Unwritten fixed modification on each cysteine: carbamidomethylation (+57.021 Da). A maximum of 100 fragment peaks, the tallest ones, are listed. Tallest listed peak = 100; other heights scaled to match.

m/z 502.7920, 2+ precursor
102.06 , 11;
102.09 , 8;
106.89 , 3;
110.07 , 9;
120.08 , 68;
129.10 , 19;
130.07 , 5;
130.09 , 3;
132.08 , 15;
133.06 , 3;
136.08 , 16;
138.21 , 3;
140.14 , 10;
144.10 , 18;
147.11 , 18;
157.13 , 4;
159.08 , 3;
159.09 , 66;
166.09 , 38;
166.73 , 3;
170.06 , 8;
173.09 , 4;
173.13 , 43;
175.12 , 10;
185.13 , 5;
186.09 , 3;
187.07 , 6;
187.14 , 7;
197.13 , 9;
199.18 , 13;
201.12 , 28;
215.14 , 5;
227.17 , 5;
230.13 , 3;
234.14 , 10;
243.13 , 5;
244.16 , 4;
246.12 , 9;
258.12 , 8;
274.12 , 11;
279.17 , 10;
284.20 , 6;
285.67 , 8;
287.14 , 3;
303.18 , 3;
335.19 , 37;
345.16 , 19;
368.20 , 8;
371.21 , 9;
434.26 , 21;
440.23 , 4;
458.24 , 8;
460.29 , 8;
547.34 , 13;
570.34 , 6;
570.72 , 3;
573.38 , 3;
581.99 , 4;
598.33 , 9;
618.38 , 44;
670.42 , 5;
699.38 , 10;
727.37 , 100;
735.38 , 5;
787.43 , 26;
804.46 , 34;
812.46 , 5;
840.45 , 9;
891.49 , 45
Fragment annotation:
ion	m/z
imm. W	159.09
y8	891.49
y6	618.38
a2	173.13
y3	335.19
y7	804.46
b2	201.12
y7-17	787.43
y4	434.26
y1-18	129.10
internal SWA	345.16
y1	147.11
y5	547.34
internal SW	274.12
y2	234.14
b8-18	840.45
internal SW-28	246.12
internal WAL	371.21
internal WA	258.12
b4	458.24
internal ALV	284.20
internal AL	185.13
b4-18	440.23
internal AL-28	157.13
internal WA-28	230.13
y1-17	130.09
Top hit: ISWALVTSK (prob. 99%)
Modifications: none
Elemental formula: C47H77N11O13
Theoretical neutral mass: 1003.5702 Da
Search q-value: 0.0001
From protein: Titin isoform X1 (ttn.2, A0AC58GHF7)
Location: 26792-26800
Stretches of unproven order: none

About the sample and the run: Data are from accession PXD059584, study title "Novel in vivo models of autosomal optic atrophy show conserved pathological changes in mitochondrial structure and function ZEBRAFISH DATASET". Organism: Danio rerio. 25 larval heads lysed in LYSE buffer with beads and sonication; iST kit (PreOmics) digestion; C18 nano-LC (Ultimate 3000 RSLCnano) on Q Exactive, HCD; MaxQuant label-free quantification. The sample: material: larval heads. Protease used: trypsin. The peptides were measured on Q Exactive. Charge deconvolution was applied to those fragments whose charge was readable.